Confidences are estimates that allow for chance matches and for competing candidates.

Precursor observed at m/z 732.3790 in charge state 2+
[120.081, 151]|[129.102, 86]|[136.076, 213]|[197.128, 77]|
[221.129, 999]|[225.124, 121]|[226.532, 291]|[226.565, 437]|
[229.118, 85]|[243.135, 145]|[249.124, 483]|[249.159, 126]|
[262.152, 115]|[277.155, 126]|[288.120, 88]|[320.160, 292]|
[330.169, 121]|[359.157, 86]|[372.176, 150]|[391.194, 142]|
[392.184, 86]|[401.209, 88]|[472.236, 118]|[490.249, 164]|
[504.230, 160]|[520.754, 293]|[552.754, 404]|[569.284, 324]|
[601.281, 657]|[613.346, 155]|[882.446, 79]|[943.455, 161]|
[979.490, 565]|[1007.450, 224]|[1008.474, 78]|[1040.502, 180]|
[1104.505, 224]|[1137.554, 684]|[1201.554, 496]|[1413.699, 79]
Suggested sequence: ELELPGPDGQVPGR
Conf.: 0.90
Mods: none
Molecular formula: C63H102N18O22
Theoretical neutral mass: 1462.7416 Da
Share of listed intensity explained: 14%
Bond coverage: 5 of 13
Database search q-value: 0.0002
From protein: peptidylprolyl isomerase (FOMPIDRAFT_1045363, S8EJK1)
Position in protein: 357-370
Neutral mass: 1462.743 Da
Matched peaks: 979.490: y10+; 490.249: y10++; 613.346: y6+; 372.176: b3+; 243.135: b2+; 225.124: b2-H2O+; 882.446: y9+
Further peaks fit a co-eluting peptide: TFAATDIYLPPPM(+15.99)EKDESR, charge 3, m/z 733.02; its peaks: 249.124: b2+; 262.152: y2+; 320.160: b3+; 391.194: y3+; 1007.450: y8+; 1104.505: y9+; 1201.554: y10+

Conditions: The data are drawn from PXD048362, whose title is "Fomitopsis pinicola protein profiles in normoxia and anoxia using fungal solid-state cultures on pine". The biological material was derived from Fomitopsis pinicola. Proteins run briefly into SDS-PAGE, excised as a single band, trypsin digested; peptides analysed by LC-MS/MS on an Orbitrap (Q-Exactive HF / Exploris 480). Proteins were proteolysed with trypsin. The peptides were measured on Orbitrap Exploris 480.